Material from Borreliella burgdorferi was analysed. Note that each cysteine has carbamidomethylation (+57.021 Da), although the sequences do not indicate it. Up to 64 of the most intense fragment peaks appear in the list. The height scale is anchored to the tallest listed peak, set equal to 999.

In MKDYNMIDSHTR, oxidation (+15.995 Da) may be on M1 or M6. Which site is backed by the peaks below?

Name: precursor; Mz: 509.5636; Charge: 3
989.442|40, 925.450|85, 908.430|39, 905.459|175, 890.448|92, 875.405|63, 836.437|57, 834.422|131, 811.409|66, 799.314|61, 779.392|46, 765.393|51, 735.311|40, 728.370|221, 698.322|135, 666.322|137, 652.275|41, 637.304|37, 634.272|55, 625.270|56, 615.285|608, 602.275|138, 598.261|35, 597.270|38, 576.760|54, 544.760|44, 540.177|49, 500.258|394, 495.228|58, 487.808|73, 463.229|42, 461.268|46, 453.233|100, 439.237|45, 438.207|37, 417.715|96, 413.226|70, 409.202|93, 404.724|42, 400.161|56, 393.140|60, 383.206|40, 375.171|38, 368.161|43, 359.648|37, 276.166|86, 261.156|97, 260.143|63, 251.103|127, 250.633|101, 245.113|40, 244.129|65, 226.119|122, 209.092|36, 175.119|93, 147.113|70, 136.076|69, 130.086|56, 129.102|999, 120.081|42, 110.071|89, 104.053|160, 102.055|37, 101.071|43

Result: site M6, MKDYNM[Oxidation]IDSHTR. Supporting ion data: b2+ at 260.143, y11++ at 698.322 and y7+ at 875.405. Fit: M6, not M1.

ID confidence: 99%
Labelled peaks: 104.053 imm. M, 110.071 imm. H, 136.076 imm. Y, 175.119 y1+, 244.129 int. KD, 250.633 y4++, 260.143 b2+, 276.166 y2+, 375.171 b3+, 393.140 int. DYN, 400.161 b6++, 413.226 y3+, 438.207 y7++, 463.229 y8-CH4SO++, 495.228 y8++, 500.258 y4+, 540.177 int. DYNM[Oxidation], 544.760 y9-CH4SO++, 576.760 y9++, 597.270 y5-H2O+, 598.261 y5-NH3+, 602.275 y10-CH4SO++, 615.285 y5+, 625.270 y10-H2O++, 634.272 y10++, 652.275 b5+, 666.322 y11-CH4SO++, 698.322 y11++, 728.370 y6+, 735.311 b6-CH4SO+, 799.314 b6+, 811.409 y7-CH4SO+, 875.405 y7+, 925.450 y8-CH4SO+, 989.442 y8+